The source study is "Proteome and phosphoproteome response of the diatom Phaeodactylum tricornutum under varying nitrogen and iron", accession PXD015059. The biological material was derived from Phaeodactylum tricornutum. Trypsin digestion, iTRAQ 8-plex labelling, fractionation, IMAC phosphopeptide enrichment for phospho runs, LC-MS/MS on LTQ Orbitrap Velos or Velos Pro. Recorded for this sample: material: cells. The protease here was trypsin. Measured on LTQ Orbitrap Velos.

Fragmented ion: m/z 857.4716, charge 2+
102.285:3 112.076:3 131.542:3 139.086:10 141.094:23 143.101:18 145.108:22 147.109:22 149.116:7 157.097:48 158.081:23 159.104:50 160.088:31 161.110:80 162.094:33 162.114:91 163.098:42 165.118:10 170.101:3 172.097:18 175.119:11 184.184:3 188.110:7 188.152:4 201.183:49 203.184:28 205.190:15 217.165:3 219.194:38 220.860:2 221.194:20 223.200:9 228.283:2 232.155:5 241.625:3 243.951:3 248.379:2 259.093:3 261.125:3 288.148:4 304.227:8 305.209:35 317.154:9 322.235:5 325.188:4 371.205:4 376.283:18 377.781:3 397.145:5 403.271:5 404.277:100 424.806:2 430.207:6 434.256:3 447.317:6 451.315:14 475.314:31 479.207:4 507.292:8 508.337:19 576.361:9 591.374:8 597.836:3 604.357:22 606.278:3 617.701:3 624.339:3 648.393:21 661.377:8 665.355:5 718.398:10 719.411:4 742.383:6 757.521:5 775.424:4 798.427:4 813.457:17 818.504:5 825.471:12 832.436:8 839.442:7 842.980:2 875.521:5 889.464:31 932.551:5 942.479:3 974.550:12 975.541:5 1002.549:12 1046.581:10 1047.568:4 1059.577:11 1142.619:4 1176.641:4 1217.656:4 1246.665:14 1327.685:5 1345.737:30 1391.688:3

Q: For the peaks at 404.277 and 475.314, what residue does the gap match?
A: Gap of 71.037 observed, consistent with residue mass 71.037 for alanine (A).

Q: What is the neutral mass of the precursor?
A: Computed: 1712.929 Da. Method: (m/z − 1.00728) × 2.

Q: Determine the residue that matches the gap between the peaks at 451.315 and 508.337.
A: A gap of 57.022 fits glycine (G), residue mass 57.021.

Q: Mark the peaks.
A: 451.315 (y1 +K(+304.21)); 508.337 (y2 +G); 825.471 (y5 +IGM(+15.99)); 404.277 (b1 +(+304.21)-V); 475.314 (b2 +A); 604.357 (b3 +E); 661.377 (b4 +G); 718.398 (b5 +G); 775.424 (b6 +G); 832.436 (b7 +G); 889.464 (b8 +G); 1002.549 (b9 +I); 1059.577 (b10 +G); 591.374 (y3-64); 648.393 (y4-64); 875.521 (y7-64); 1046.581 (y10-64); 1246.665 (y12-64); 376.283 (a1); 447.317 (a2); 576.361 (a3); 974.550 (a9); 305.209 (whole tag)

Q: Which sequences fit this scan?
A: (+304.21)-VAEGGGGGIGM(+15.99)GK(+304.21)
Estimated probability: 0.99
Next best: none

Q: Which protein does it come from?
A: EF-hand domain-containing protein (PHATRDRAFT_49120, B7G9J8), residues 55 to 67.

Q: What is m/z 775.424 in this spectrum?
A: You are looking at b6 at m/z 775.424, which corresponds to the first 6 residues (VAEGGG), charge 1+.

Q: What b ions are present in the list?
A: b1, b2, b3, b4, b5, b6, b7, b8, b9 and b10.